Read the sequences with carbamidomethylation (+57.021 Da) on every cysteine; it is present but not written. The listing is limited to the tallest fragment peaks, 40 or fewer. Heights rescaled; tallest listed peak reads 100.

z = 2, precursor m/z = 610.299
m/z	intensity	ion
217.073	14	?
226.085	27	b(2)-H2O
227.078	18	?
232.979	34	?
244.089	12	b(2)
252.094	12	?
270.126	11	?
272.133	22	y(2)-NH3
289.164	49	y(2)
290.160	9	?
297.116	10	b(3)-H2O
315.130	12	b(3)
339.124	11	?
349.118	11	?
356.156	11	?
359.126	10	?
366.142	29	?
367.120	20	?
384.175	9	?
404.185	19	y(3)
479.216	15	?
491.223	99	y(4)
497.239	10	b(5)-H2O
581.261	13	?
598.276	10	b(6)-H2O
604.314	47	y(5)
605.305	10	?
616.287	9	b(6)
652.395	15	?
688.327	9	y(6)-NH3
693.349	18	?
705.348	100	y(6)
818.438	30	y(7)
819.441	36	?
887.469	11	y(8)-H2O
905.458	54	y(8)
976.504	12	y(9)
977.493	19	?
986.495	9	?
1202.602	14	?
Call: ENASLTISDNR, probability 99%
Modifications: none
Chemical formula: C48H82N16O21
Explained intensity: 61%
Bonds covered: 8 of 10

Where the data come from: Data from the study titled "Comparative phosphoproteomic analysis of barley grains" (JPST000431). Conditions of this sample: organism: Hordeum vulgare; material: seed embryo; extract: phosphopeptide enrichment (HAMMOC). Proteolytic enzyme: trypsin. Tandem mass spectra were obtained on TripleTOF 5600.